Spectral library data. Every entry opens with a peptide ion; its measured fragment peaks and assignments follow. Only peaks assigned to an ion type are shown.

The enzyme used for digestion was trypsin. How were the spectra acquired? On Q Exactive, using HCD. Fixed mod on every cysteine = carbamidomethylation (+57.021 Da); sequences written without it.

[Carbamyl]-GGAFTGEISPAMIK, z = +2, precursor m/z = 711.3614
101.035 18 b1
102.055 4 imm E
104.053 9 imm M
120.081 56 imm F
129.102 13 y1-H2O
130.087 11 y1-NH3
141.066 4 int. TG-H2O
147.113 20 y1
158.056 73 b2
159.077 5 int. TG
169.097 10 int. PA
201.098 24 a3
201.123 5 int. IS
221.128 7 int. FT-CO
229.093 100 b3
249.124 11 int. FT
256.129 7 int. SPA
260.197 9 y2
300.138 8 int. PAM
348.167 4 a4
376.162 9 b4
391.237 6 y3
559.328 13 y5
646.359 7 y6
945.504 6 y9
Reliability: 0.90